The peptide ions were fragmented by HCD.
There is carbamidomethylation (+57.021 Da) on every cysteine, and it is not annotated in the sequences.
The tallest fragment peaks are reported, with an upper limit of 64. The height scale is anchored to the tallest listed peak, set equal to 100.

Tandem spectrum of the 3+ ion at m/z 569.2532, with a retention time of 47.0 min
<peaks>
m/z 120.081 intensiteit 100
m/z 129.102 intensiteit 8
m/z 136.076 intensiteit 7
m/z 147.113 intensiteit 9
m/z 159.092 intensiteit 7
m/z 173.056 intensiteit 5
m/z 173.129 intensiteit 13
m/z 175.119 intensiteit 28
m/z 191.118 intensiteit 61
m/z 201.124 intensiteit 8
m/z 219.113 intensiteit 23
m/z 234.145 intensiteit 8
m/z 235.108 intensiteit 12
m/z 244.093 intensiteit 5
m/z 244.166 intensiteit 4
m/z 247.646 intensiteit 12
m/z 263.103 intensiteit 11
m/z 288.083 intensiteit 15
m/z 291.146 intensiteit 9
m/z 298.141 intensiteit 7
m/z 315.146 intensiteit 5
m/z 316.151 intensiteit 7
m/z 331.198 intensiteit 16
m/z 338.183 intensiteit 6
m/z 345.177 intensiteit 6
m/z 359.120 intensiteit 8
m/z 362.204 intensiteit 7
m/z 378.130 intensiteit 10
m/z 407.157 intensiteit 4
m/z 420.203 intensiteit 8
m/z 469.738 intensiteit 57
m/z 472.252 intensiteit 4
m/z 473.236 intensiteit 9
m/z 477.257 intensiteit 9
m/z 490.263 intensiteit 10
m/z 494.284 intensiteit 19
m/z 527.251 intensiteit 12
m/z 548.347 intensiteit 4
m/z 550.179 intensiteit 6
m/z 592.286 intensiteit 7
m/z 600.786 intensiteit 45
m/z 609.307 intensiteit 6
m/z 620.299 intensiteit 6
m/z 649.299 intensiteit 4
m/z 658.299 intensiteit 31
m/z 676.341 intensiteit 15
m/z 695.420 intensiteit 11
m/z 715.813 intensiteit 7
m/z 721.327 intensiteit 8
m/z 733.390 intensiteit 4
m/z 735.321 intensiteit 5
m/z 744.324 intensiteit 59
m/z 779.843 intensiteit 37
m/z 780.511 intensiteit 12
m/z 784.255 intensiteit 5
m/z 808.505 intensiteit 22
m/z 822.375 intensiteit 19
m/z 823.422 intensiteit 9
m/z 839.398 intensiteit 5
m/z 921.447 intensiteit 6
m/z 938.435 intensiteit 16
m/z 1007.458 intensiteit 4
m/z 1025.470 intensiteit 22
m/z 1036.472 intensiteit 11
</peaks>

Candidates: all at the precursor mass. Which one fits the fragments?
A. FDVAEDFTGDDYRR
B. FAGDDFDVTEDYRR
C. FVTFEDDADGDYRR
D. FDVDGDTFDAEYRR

B, which is FAGDDFDVTEDYRR.

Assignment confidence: firm, 99%
Explained peaks: immonium F (120.081) | immonium Y (136.076) | internal GD (173.056) | internal VT-CO (173.129) | y1 (175.119) | a2 (191.118) | internal VT (201.124) | b2 (219.113) | internal DF-CO (235.108) | internal AGD (244.093) | y3++ (247.646) | internal DF (263.103) | internal GDD (288.083) | internal DVT-H2O (298.141) | internal DVT (316.151) | internal AGDD (359.120) | internal DDF (378.130) | y6++ (420.203) | y7++ (469.738) | y3-NH3 (477.257) | y3 (494.284) | y8++ (527.251) | y4-NH3 (592.286) | y9++ (600.786) | y4 (609.307) | y10-H2O++ (649.299) | y10++ (658.299) | y11++ (715.813) | y5-NH3 (721.327) | y12-H2O++ (735.321) | y12++ (744.324) | y13++ (779.843) | y6-NH3 (822.375) | y6 (839.398) | y7-NH3 (921.447) | y8-NH3 (1036.472)